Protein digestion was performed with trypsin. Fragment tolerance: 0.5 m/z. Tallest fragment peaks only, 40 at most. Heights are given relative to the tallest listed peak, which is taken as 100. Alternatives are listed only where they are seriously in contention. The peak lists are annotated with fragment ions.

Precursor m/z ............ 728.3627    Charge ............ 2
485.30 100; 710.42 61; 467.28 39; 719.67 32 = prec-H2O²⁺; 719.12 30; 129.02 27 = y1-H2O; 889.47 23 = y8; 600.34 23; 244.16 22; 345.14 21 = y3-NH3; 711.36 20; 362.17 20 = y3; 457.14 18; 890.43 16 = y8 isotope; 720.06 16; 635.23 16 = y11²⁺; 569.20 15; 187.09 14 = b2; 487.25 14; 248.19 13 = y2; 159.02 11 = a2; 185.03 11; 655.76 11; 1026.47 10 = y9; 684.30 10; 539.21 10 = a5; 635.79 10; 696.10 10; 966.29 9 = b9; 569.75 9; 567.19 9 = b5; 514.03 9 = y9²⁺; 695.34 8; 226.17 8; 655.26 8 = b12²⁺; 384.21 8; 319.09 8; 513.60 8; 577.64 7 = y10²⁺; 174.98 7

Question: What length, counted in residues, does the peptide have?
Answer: The peptide is 13 residues long.

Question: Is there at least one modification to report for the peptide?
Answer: Nope.

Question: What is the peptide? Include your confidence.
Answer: {"SVDQHGDNLKNTK": "99%"}